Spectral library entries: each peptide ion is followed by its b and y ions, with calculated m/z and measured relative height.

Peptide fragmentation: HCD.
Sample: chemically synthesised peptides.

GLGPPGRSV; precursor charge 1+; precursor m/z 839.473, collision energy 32
(205.118;9) = y2;(228.134;22) = b3;(325.187;30) = b4;(361.219;13) = y3
(422.240;22) = b5;(479.261;17) = b6;(515.294;17) = y5;(612.346;78) = y6
(635.362;100) = b7;(669.368;48) = y7;(722.394;35) = b8

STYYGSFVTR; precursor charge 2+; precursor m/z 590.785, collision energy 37
(175.119;18) = y1;(189.087;10) = b2;(276.167;6) = y2;(352.150;2) = b3
(375.235;5) = y3;(522.303;9) = y4;(609.336;14) = y5;(666.357;100) = y6
(829.420;79) = y7;(992.484;34) = y8

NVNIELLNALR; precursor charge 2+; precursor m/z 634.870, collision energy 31
(175.119;9) = y1;(214.119;63) = b2;(288.203;4) = y2;(328.162;40) = b3
(359.240;6) = y3;(441.246;9) = b4;(471.293;1) = y8^2;(473.283;25) = y4
(570.288;4) = b5;(586.367;29) = y5;(683.372;3) = b6;(699.451;43) = y6
(828.494;94) = y7;(941.578;39) = y8;(1055.621;100) = y9

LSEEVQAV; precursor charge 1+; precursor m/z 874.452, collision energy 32
(118.086;21) = y1;(189.123;3) = y2;(201.123;34) = b2;(317.182;26) = y3
(330.166;26) = b3;(416.250;5) = y4;(459.209;100) = b4;(558.277;32) = b5
(686.336;14) = b6;(757.373;13) = b7

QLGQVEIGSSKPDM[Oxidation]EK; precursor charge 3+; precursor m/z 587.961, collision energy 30
(147.113;16) = y1;(242.150;22) = b2;(276.155;6) = y2;(299.171;50) = b3
(318.139;2) = y5^2;(423.191;16) = y3;(425.702;2) = y7^2;(427.230;2) = b4
(469.218;12) = y8^2;(497.729;60) = y9^2;(538.218;3) = y4;(554.271;69) = y10^2
(618.792;88) = y11^2;(635.271;79) = y5;(655.341;2) = b6;(668.327;100) = y12^2
(732.356;7) = y13^2;(760.867;81) = y14^2;(763.365;10) = y6;(817.409;10) = y15^2
(850.398;13) = y7;(937.430;9) = y8;(994.451;49) = y9;(1107.535;17) = y10
(1236.578;9) = y11;(1335.646;2) = y12